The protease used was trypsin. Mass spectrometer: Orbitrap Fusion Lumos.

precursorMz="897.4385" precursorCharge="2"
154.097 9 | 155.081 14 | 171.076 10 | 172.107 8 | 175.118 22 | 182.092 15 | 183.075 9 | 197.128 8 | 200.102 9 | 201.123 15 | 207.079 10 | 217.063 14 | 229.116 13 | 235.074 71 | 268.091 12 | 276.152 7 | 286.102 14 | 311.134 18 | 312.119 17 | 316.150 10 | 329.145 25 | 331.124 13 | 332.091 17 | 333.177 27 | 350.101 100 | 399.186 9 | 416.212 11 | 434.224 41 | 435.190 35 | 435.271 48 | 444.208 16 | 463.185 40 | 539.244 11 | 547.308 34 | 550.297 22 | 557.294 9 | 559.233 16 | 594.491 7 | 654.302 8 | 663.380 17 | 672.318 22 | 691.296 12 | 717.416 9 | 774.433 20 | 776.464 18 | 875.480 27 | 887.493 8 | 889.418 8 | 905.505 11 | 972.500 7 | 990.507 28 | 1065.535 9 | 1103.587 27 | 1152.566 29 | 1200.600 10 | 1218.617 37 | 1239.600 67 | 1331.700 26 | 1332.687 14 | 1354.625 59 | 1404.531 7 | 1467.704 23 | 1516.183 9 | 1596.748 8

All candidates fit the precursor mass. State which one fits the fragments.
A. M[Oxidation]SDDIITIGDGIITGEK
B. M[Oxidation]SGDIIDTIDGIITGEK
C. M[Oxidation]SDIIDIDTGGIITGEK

Choice C, M[Oxidation]SDIIDIDTGGIITGEK. Per candidate, the matched b and y ions number 9 for A, 6 for B and 15 for C.

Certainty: 99%
Peak identities: 171.076 b2-64; 201.123 DI-28 internal; 207.079 a2; 217.063 b2-18; 229.116 DI internal; 235.074 b2; 276.152 y2; 286.102 b3-64; 316.150 y3-17; 331.124 DTGG internal; 332.091 b3-18; 333.177 y3; 350.101 b3; 399.186 b4-64; 416.212 y4-18; 434.224 y4; 435.190 a4; 463.185 b4; 547.308 y5; 691.296 b6; 717.416 y7; 774.433 y8; 875.480 y9; 972.500 y10-18; 990.507 y10; 1103.587 y11; 1200.600 y12-18; 1218.617 y12; 1331.700 y13